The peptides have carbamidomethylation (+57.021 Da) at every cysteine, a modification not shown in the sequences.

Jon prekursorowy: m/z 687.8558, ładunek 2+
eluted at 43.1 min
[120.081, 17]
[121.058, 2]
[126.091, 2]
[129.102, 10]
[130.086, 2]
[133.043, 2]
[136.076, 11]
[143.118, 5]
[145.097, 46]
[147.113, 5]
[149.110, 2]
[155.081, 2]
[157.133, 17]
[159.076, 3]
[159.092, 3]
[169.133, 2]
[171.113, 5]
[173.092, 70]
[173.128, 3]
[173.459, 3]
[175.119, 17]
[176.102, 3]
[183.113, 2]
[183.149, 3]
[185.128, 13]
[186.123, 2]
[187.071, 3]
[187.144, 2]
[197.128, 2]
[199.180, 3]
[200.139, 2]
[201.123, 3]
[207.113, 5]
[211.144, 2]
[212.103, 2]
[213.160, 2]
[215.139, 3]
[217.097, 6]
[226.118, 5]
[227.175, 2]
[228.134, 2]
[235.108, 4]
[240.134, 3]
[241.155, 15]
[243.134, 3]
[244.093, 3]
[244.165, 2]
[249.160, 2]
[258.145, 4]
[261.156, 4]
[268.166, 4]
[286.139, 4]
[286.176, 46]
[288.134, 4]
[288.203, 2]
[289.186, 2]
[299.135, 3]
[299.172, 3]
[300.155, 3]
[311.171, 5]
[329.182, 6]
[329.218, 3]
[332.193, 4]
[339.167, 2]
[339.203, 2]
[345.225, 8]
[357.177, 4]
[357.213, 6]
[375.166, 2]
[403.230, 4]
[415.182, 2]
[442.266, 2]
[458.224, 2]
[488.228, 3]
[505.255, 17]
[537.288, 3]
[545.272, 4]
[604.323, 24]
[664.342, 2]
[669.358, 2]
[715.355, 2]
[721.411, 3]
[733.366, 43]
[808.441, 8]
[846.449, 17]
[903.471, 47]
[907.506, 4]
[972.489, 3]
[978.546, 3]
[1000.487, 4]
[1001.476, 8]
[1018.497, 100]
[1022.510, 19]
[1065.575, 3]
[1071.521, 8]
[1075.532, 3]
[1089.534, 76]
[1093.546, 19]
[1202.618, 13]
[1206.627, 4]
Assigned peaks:
175.119 → y(1)
288.203 → y(2)
345.225 → y(3)
505.255 → y(4)
604.323 → y(5)
733.366 → y(6)
846.449 → y(7)
903.471 → y(8)
1018.497 → y(9)
1089.534 → y(10)
545.272 → y(10)++
1202.618 → y(11)
173.092 → b(2)
286.176 → b(3)
357.213 → b(4)
488.228 → y(4)-NH3
715.355 → y(6)-H2O
1000.487 → y(9)-H2O
1001.476 → y(9)-NH3
1071.521 → y(10)-H2O
155.081 → b(2)-H2O
268.166 → b(3)-H2O
339.203 → b(4)-H2O
145.097 → a(2)
329.218 → a(4)
143.118 → int. GI-CO
157.133 → int. AL-CO
159.076 → int. AN(deam)-CO
171.113 → int. GI
185.128 → int. AL
187.071 → int. AN(deam)
215.139 → int. IE-CO
243.134 → int. IE
244.093 → int. AN(deam)G
286.139 → int. N(deam)GI
300.155 → int. LAN(deam)
357.177 → int. LAN(deam)G
415.182 → int. N(deam)GIE
133.043 → immonium C(cam)
Sequence: TALAN(deam)GIEVCGIR (prob. 0.99)
Chemical formula: C57H99N17O20S; Theoretical neutral mass: 1373.6973 Da; Precursor mass error: -0.2 ppm; Explained intensity: 71%; Backbone bonds with an ion: 11 of 12; Neutral mass: 1373.697 Da

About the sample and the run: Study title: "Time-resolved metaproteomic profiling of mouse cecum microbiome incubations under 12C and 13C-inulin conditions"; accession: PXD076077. Mouse cecal microbial communities were incubated anaerobically in diluted medium with inulin, either unlabeled or uniformly 13C-labeled, to trace substrate assimilation into proteins by proteomic stable isotope probing. Samples were taken over a 24-hour time course (0–24 h) with biological replicates and analysed by label-free metaproteomics. Protease: trypsin. The mass spectrometer used was Orbitrap Fusion, with HCD as the fragmentation method.